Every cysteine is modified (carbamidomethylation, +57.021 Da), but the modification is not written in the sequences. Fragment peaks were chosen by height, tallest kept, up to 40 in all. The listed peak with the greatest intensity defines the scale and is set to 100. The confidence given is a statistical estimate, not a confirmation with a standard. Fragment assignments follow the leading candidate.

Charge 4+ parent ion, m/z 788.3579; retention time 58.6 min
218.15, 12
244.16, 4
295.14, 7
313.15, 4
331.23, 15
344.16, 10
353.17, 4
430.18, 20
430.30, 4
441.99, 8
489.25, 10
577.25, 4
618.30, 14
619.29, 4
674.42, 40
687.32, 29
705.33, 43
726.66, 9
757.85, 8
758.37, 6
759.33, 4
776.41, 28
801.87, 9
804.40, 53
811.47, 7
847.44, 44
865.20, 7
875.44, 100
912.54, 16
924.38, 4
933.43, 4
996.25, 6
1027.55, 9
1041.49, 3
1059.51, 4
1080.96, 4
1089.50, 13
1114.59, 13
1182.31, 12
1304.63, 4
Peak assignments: [(618.30, "y4"), (705.33, "y5 +S"), (353.17, "y5++"), (804.40, "y6 +V"), (875.44, "y7 +A"), (687.32, "y5-H2O"), (344.16, "y5-H2O++"), (577.25, "b11-H2O++")]
Rank 1: VLDACSSEATHVVMEETSAEEAVSWQER (confidence 60%)
Neutral mass: 3149.402 Da

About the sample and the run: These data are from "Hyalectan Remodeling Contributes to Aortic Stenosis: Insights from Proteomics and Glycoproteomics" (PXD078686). The sample material stems from Homo sapiens. Conditions of this sample: material: aortic valve leaflet; extract: 4 M guanidine hydrochloride extract (core matrisome), deglycosylated. Peptides were produced with trypsin as the protease. These are HCD spectra acquired on Q Exactive HF.